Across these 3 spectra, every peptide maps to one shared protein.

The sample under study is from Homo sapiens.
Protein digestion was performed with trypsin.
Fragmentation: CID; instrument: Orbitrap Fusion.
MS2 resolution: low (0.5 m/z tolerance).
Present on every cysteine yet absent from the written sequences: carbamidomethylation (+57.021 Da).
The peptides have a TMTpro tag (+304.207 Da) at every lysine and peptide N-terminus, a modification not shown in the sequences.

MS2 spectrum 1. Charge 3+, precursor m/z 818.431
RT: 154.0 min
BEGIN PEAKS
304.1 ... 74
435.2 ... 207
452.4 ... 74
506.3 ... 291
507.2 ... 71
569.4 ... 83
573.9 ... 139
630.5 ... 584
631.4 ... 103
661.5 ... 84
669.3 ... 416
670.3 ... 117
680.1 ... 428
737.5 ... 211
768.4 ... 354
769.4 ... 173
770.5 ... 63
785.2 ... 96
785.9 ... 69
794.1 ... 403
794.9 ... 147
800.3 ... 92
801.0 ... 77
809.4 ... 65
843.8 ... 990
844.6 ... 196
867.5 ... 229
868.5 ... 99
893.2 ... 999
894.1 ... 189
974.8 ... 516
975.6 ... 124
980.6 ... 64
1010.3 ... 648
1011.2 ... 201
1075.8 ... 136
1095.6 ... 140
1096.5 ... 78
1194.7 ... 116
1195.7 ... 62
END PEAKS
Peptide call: CPVLEDQLVDLVVYAMER
Certainty: 99%
Identified fragments: 304.1 -> y(2) | 435.2 -> y(3) | 452.4 -> b(5) 2+ | 506.3 -> y(4) | 507.2 -> y(4) isotope | 573.9 -> b(7) 2+ | 630.5 -> b(8) 2+ | 661.5 -> b(3) | 669.3 -> y(5) | 670.3 -> y(5) isotope | 680.1 -> b(9) 2+ | 737.5 -> b(10) 2+ | 768.4 -> y(6) | 769.4 -> y(6) isotope | 785.2 -> b(11)-H2O 2+ | 794.1 -> b(11) 2+ | 843.8 -> b(12) 2+ | 867.5 -> y(7) | 868.5 -> y(7) isotope | 893.2 -> b(13) 2+ | 974.8 -> b(14) 2+ | 980.6 -> y(8) | 1010.3 -> b(15) 2+ | 1075.8 -> b(16) 2+ | 1095.6 -> y(9) | 1096.5 -> y(9) isotope | 1194.7 -> y(10) | 1195.7 -> y(10) isotope

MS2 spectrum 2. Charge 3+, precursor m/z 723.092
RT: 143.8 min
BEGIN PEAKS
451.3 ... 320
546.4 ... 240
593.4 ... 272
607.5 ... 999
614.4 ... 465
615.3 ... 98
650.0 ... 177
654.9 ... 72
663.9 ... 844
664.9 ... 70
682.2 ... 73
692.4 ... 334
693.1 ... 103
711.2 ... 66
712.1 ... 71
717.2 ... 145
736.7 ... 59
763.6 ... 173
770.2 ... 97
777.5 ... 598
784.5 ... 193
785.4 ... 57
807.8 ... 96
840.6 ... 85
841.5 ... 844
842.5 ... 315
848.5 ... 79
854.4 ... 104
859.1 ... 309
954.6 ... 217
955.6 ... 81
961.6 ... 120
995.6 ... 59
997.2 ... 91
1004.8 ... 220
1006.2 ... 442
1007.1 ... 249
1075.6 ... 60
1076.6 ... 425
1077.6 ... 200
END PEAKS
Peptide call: SLETLLDHLGGLYK
Certainty: 99%
Identified fragments: 451.3 -> y(1) | 546.4 -> y(7) 2+ | 607.5 -> b(8) 2+ | 614.4 -> y(2) | 615.3 -> y(2) isotope | 654.9 -> b(9)-H2O 2+ | 663.9 -> b(9) 2+ | 692.4 -> b(10) 2+ | 712.1 -> b(11)-H2O 2+ | 777.5 -> b(12) 2+ | 784.5 -> y(4) | 785.4 -> y(4) isotope | 841.5 -> y(5) | 842.5 -> y(5) isotope | 848.5 -> b(5) | 859.1 -> b(13) 2+ | 954.6 -> y(6) | 955.6 -> y(6) isotope | 961.6 -> b(6) | 1076.6 -> b(7) | 1077.6 -> b(7) isotope

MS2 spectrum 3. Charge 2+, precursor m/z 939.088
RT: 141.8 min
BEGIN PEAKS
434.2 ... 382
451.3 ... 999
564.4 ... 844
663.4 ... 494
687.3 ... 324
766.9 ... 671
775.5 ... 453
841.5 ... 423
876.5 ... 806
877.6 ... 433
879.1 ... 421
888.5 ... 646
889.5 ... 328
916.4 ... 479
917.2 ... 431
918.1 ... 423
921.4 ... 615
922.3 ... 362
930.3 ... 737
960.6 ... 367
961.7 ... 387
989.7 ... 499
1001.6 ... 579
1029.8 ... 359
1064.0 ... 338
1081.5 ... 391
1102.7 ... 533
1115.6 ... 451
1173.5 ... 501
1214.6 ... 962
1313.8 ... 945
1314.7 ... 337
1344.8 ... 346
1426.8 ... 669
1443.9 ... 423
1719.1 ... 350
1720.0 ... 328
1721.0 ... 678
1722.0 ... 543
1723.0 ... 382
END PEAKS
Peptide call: EVGNALLNVVLK
Certainty: 99%
Identified fragments: 434.2 -> b(1) | 451.3 -> y(1) | 564.4 -> y(2) | 663.4 -> y(3) | 775.5 -> b(5) | 876.5 -> y(5) | 877.6 -> y(5) isotope | 888.5 -> b(6) | 889.5 -> b(6) isotope | 930.3 -> p-H2O 2+ | 989.7 -> y(6) | 1001.6 -> b(7) | 1102.7 -> y(7) | 1115.6 -> b(8) | 1214.6 -> b(9) | 1313.8 -> b(10) | 1314.7 -> b(10) isotope | 1344.8 -> y(10) | 1426.8 -> b(11) | 1443.9 -> y(11)

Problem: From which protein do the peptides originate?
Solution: Mediator of RNA polymerase II transcription subunit 23 (MED23, Q9ULK4).

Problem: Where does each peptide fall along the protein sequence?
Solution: CPVLEDQLVDLVVYAMER (297-314), SLETLLDHLGGLYK (983-996), EVGNALLNVVLK (1121-1132).

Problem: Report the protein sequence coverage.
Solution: The protein has 1368 residues and they cover 44 of them (3%).